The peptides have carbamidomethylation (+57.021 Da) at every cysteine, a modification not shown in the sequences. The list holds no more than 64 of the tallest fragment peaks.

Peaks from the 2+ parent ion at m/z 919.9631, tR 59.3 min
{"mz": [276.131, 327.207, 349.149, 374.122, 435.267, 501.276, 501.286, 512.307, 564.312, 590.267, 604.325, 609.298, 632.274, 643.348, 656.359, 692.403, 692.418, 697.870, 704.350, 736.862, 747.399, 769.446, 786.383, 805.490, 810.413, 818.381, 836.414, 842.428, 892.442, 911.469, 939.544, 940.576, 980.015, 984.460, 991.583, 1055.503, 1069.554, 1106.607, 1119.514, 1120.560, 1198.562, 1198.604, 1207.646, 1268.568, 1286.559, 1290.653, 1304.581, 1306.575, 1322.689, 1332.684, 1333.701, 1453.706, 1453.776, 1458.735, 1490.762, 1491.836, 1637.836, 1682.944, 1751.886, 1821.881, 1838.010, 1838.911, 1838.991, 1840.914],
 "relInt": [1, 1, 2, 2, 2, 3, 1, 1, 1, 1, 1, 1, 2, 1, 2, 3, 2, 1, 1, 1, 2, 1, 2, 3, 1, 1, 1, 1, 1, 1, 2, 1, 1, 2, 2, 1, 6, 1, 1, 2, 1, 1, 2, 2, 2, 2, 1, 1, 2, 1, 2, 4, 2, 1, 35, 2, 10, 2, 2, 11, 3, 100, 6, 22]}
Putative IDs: {"SNFPADTDWLKEIFR": "99%"}
Chemical formula: C85H123N21O25; Intensity explained: 60%; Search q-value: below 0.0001; Measured neutral mass: 1837.912 Da
Peak assignments: 435.267 = y3, 564.312 = y4, 692.403 = y5, 805.490 = y6, 991.583 = y7, 1106.607 = y8, 1207.646 = y9, 604.325 = y9^2+, 1322.689 = y10, 1490.762 = y12, 1637.836 = y13, 1751.886 = y14, 349.149 = b3, 632.274 = b6, 810.413 = y13-18^2+, 1838.911 = parent

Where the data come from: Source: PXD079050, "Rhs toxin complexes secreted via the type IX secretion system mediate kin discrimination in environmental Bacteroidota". The sample was taken from Chryseobacterium nematophagum. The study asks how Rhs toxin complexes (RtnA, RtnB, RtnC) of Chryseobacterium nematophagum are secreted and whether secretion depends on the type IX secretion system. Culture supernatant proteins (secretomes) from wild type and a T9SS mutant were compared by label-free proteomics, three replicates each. Sample conditions: material: culture supernatant (secreted proteins); time: overnight culture; extract: TCA precipitation. Protein cleavage by trypsin. Run on timsTOF HT.